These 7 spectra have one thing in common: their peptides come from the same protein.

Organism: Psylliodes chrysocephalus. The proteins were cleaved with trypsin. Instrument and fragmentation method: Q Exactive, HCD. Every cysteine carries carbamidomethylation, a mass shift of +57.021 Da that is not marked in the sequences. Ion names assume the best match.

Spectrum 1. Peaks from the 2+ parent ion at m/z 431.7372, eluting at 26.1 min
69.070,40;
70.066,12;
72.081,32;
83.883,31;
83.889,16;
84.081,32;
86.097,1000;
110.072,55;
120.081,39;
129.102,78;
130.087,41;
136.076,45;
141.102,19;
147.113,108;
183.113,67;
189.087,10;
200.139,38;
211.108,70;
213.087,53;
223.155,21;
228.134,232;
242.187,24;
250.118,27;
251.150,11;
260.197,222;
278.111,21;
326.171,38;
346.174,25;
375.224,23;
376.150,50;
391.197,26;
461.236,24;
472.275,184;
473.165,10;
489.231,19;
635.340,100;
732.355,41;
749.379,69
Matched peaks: 70.07 is Imm-P, 84.08 is Imm-K-NH3, 86.10 is Imm-L/I, 129.10 is y1-H2O, 130.09 is y1-NH3, 136.08 is Imm-Y, 147.11 is y1, 200.14 is a2, 211.11 is b2-NH3, 213.09 is PD internal, 228.13 is b2, 242.19 is y2-H2O, 250.12 is NY-CO internal, 260.20 is y2, 278.11 is NY internal, 326.17 is PDI internal, 375.22 is y3, 376.15 is YPD internal, 391.20 is b3, 472.28 is y4, 489.23 is YPDI internal, 635.34 is y5, 732.36 is y6-NH3, 749.38 is y6
Leading candidate: INYPDIK 99%

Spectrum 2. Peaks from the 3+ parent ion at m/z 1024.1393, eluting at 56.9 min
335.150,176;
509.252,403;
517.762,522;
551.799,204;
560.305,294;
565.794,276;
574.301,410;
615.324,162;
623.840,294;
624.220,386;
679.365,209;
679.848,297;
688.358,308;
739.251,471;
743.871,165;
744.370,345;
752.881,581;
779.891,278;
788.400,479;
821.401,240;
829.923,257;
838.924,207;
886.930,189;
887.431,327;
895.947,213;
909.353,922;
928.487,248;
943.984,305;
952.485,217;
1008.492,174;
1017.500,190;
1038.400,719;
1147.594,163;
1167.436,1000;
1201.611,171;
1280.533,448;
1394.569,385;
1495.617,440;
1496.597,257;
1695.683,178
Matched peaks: 335.15 is y2, 509.25 is b9-NH3^2+, 517.76 is b9^2+, 565.79 is b10-NH3^2+, 574.30 is b10^2+, 615.32 is b11-NH3^2+, 623.84 is b11^2+, 624.22 is y4, 679.37 is b6-NH3, 679.85 is b12-NH3^2+, 688.36 is b12^2+, 739.25 is y5, 743.87 is b13-H2O^2+, 744.37 is b13-NH3^2+, 752.88 is b13^2+, 779.89 is b14-NH3^2+, 788.40 is b14^2+, 829.92 is b15-H2O^2+, 838.92 is b15^2+, 886.93 is b16-H2O^2+, 887.43 is b16-NH3^2+, 895.95 is b16^2+, 909.35 is y7, 943.98 is b17-NH3^2+, 952.49 is b17^2+, 1008.49 is b18-NH3^2+, 1017.50 is b9-NH3, 1038.40 is y8, 1147.59 is b10, 1167.44 is y9, 1280.53 is y10, 1394.57 is y11, 1495.62 is y12, 1695.68 is y14
Leading candidate: QFVHIASHNIVEEATNLEEGLDCECR 99%

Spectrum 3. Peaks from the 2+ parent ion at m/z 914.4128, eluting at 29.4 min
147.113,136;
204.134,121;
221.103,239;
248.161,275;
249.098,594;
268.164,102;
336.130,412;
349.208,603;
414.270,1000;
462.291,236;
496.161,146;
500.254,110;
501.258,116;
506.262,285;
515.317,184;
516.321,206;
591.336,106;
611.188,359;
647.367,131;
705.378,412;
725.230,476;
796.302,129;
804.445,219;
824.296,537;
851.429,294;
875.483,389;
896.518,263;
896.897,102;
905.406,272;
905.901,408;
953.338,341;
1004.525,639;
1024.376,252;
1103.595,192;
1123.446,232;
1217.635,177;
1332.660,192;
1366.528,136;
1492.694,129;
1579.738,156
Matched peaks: 147.11 is y1, 221.10 is a2, 248.16 is y2, 249.10 is b2, 336.13 is b3, 349.21 is y3, 462.29 is y4, 496.16 is b4, 591.34 is y5, 611.19 is b5, 705.38 is y6, 725.23 is b6, 796.30 is a7, 804.45 is y7, 824.30 is b7, 875.48 is y8, 905.41 is prec-H2O^2+, 905.90 is prec-NH3^2+, 953.34 is b8, 1004.53 is y9, 1024.38 is b9, 1103.60 is y10, 1123.45 is b10, 1217.64 is y11, 1332.66 is y12, 1366.53 is b12, 1492.69 is y13, 1579.74 is y14
Leading candidate: [-17.0265]-QHSCDNVEAVNEITTK 99%

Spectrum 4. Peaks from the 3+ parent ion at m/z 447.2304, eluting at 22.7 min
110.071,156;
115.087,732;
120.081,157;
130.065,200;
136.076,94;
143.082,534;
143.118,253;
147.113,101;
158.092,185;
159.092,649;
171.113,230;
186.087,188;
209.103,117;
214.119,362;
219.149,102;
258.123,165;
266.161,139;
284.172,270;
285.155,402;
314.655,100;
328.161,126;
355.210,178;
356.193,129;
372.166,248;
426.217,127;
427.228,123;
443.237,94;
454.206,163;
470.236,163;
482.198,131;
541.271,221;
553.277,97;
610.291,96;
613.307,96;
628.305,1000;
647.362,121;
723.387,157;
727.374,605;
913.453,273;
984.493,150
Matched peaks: 110.07 is Imm-H, 115.09 is a2, 143.08 is b2, 143.12 is AV-CO internal, 147.11 is y1, 158.09 is NA-CO internal, 159.09 is Imm-W, 171.11 is AV internal, 186.09 is NA internal, 209.10 is AH internal, 214.12 is VN internal, 258.12 is AW internal, 266.16 is y2-H2O, 284.17 is y2, 285.16 is AVN internal, 314.66 is y6^2+, 355.21 is y3, 356.19 is b4, 372.17 is NAW internal, 427.23 is b5, 470.24 is y4, 541.27 is y5, 610.29 is y6-H2O, 613.31 is b6, 628.31 is y6, 727.37 is y7, 913.45 is y8, 984.49 is y9
Leading candidate: AAVNAWVSADAHK 99%

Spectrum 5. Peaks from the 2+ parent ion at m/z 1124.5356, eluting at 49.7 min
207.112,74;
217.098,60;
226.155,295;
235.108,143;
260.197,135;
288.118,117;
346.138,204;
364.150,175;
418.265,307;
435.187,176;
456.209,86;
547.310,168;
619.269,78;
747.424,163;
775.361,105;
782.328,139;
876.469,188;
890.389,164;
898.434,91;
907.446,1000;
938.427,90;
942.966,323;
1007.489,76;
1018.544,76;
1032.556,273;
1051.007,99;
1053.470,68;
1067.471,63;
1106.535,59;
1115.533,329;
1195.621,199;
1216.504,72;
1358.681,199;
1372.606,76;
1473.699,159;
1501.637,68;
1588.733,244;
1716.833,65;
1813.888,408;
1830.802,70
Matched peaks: 207.11 is a2, 217.10 is b2-H2O, 226.16 is PK internal, 235.11 is b2, 260.20 is y2, 288.12 is SEA internal, 346.14 is b3-H2O, 364.15 is b3, 418.27 is y4, 435.19 is b4, 456.21 is PKDD internal, 547.31 is y5, 619.27 is PKDDY internal, 747.42 is y7, 775.36 is b7, 876.47 is y8, 890.39 is b8, 898.43 is y16-H2O^2+, 907.45 is y16^2+, 942.97 is y17^2+, 1007.49 is y18^2+, 1032.56 is y10, 1051.01 is y19^2+, 1115.53 is prec-H2O^2+, 1195.62 is y11, 1216.50 is b10, 1358.68 is y12, 1372.61 is b12, 1473.70 is y13, 1501.64 is b13, 1588.73 is y14, 1716.83 is y15, 1813.89 is y16, 1830.80 is b16
Leading candidate: FSEAPKDDYYGVESLEGTLK 99%

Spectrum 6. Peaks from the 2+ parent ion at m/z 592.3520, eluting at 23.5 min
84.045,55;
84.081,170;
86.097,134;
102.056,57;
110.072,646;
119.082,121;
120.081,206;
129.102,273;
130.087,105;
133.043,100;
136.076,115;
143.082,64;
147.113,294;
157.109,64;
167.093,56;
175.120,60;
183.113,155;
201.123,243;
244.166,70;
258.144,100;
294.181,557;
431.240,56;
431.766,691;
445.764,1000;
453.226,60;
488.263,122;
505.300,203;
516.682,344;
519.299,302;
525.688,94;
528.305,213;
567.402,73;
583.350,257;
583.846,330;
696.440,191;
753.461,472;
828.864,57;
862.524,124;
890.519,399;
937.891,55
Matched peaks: 84.05 is Imm-E-H2O, 84.08 is Imm-K-NH3, 86.10 is Imm-L/I, 102.06 is Imm-E, 110.07 is Imm-H, 120.08 is Imm-F, 129.10 is y1-H2O, 130.09 is y1-NH3, 147.11 is y1, 294.18 is y2, 431.24 is y3, 445.76 is b8^2+, 488.26 is y4, 505.30 is y9-H2O^2+, 519.30 is b9^2+, 567.40 is b5, 583.35 is prec-H2O^2+, 696.44 is b6, 753.46 is b7, 862.52 is a8, 890.52 is b8
Leading candidate: RIIALEGHFK 99%

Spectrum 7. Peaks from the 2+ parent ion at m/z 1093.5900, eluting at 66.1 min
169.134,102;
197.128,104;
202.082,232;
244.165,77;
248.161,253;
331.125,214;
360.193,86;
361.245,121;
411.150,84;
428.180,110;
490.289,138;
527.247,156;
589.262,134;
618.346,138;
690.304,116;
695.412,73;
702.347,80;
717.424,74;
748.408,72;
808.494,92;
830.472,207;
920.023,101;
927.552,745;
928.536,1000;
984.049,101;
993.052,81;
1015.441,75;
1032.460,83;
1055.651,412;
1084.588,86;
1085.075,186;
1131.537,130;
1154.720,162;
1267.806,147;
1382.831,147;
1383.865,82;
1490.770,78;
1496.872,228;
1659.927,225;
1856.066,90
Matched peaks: 169.13 is PV-CO internal, 197.13 is PV internal, 202.08 is b2, 248.16 is y2, 331.13 is b3, 360.19 is PVY internal, 361.25 is y3, 411.15 is b4-NH3, 428.18 is b4, 490.29 is y4, 527.25 is b5, 589.26 is PVYND internal, 618.35 is y5, 690.30 is b6, 702.35 is PVYNDL internal, 717.42 is y6, 830.47 is y14^2+, 920.02 is y16-NH3^2+, 927.55 is y8, 928.54 is y16^2+, 984.05 is y17-H2O^2+, 993.05 is y17^2+, 1015.44 is b9-NH3, 1032.46 is b9, 1055.65 is y9, 1084.59 is prec-H2O^2+, 1085.08 is prec-NH3^2+, 1131.54 is b10, 1154.72 is y10, 1267.81 is y11, 1382.83 is y12, 1496.87 is y13, 1659.93 is y14, 1856.07 is y16
Leading candidate: SNEPVYNDLVKPLVQEITK 99%

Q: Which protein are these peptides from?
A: Apolipophorin (PSYICH_LOCUS3168, A0A9P0CET2).